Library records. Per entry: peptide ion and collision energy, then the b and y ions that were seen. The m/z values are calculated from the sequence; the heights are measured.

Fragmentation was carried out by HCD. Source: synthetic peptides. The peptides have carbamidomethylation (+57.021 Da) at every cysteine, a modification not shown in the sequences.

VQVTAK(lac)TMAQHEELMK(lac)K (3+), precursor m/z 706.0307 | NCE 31
147.113 [152] "y1"
228.134 [999] "b2"
327.203 [124] "b3"
347.229 [212] "y2"
428.250 [48] "b4"
478.269 [105] "y3"
493.752 [14] "y7^2+"
591.353 [25] "y4"
593.300 [15] "y9^2+"
658.820 [45] "y10^2+"
699.404 [13] "b6"
709.344 [119] "y11^2+"
720.396 [29] "y5"
809.402 [136] "y12^2+"
844.921 [190] "y13^2+"
849.439 [76] "y6"
895.445 [176] "y14^2+"
931.492 [73] "b8"
944.979 [243] "y15^2+"
986.498 [126] "y7"
1002.529 [19] "b9"
1009.008 [13] "y16^2+"
1114.556 [44] "y8"
1185.593 [60] "y9"
1316.634 [62] "y10"
1396.689 [4] "b12"
1417.681 [83] "y11"
1617.797 [8] "y12"
1688.835 [4] "y13"
1789.882 [6] "y14"

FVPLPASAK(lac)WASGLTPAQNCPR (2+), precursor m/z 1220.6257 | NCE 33
175.119 [446] "y1"
247.144 [965] "b2"
272.172 [690] "y2"
344.197 [999] "b3"
1085.043 [559] "b20^2+"
1113.547 [559] "y10"

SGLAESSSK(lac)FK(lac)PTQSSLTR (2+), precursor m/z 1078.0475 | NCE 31
145.061 [7] "b2"
175.119 [78] "y1"
258.145 [114] "b3"
276.167 [57] "y2"
329.182 [45] "b4"
389.251 [12] "y3"
458.225 [50] "b5"
476.283 [46] "y4"
545.257 [19] "b6"
545.299 [13] "y9^2+"
563.315 [115] "y5"
632.289 [64] "b7"
691.373 [48] "y6"
718.891 [11] "y11^2+"
719.321 [25] "b8"
792.421 [34] "y7"
849.439 [21] "y14^2+"
889.474 [999] "y8"
919.437 [41] "b9"
1034.531 [31] "y18^2+"
1066.505 [9] "b10"
1089.590 [346] "y9"
1236.658 [278] "y10"
1266.621 [45] "b11"
1436.774 [91] "y11"
1523.806 [58] "y12"
1610.838 [55] "y13"
1697.870 [67] "y14"
1826.913 [14] "y15"
1897.950 [2] "y16"

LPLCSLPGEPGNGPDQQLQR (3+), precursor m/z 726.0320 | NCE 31
175.119 [588] "y1"
211.144 [226] "b2"
303.178 [422] "y2"
324.228 [30] "b3"
394.206 [17] "y6^2+"
416.262 [297] "y3"
442.733 [226] "y7^2+"
471.244 [245] "y8^2+"
484.259 [174] "b4"
528.265 [231] "y9^2+"
544.320 [200] "y4"
571.291 [346] "b5"
605.302 [999] "y11^2+"
669.823 [39] "y12^2+"
672.379 [445] "y5"
684.375 [604] "b6"
746.861 [79] "y14^2+"
787.406 [240] "y6"
838.449 [557] "b8"
884.458 [810] "y7"
941.480 [404] "y8"
967.492 [523] "b9"
1055.523 [221] "y9"
1064.544 [73] "b10"
1112.544 [235] "y10"
1209.597 [30] "y11"
1292.630 [33] "b13"
1338.640 [29] "y12"

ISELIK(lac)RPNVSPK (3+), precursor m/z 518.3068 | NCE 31
147.113 [413] "y1"
201.123 [283] "b2"
244.166 [450] "y2"
330.166 [202] "b3"
331.198 [83] "y3"
399.235 [64] "y7^2+"
499.293 [71] "y8^2+"
544.309 [15] "y5"
555.835 [236] "y9^2+"
556.334 [51] "b5"
562.327 [6] "b9^2+"
612.377 [192] "y10^2+"
641.362 [74] "y6"
676.898 [370] "y11^2+"
720.414 [999] "y12^2+"
797.463 [45] "y7"
997.579 [26] "y8"
1110.663 [102] "y9"